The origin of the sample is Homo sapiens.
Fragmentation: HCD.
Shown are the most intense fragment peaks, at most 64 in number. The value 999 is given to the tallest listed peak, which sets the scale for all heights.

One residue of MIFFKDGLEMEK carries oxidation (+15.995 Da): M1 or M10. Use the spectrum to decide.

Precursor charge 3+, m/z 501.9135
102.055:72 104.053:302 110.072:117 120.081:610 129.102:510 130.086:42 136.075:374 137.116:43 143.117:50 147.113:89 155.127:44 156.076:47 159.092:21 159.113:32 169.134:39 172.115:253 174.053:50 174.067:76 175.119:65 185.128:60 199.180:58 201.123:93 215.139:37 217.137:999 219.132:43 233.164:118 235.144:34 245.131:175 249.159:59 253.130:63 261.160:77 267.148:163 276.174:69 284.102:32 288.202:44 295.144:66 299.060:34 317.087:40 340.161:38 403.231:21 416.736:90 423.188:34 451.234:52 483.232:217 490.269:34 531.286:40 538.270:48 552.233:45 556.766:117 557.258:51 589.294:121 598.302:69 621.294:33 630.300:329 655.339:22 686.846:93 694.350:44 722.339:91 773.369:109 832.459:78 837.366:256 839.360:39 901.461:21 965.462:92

Looking at y(8)(2+) at 483.232, y(10)(2+) at 630.300 and y(7) at 837.366, the match is with M10, not with M1. The modification sits at M10, so the peptide is MIFFKDGLEM[Oxidation]EK.

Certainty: 99%
Peak annotations: a(2) (217.14) | imm. F (120.08) | y(1)-H2O (129.10) | y(10)(2+) (630.30) | imm. M (104.05) | y(7) (837.37) | y(8)(2+) (483.23) | b(2) (245.13) | int. FF-CO (267.15) | int. IF-CO (233.16) | y(9)(2+) (556.77) | y(7)-CH4SO (773.37) | y(11)(2+) (686.85) | y(8) (965.46) | y(6) (722.34) | y(1) (147.11) | int. IF (261.16) | imm. E (102.06) | y(10)-CH4SO(2+) (598.30) | int. FF (295.14) | y(8)-CH4SO(2+) (451.23) | y(4) (552.23) | y(1)-NH3 (130.09) | y(3) (423.19) | y(10)-H2O(2+) (621.29) | y(8)-CH4SO (901.46)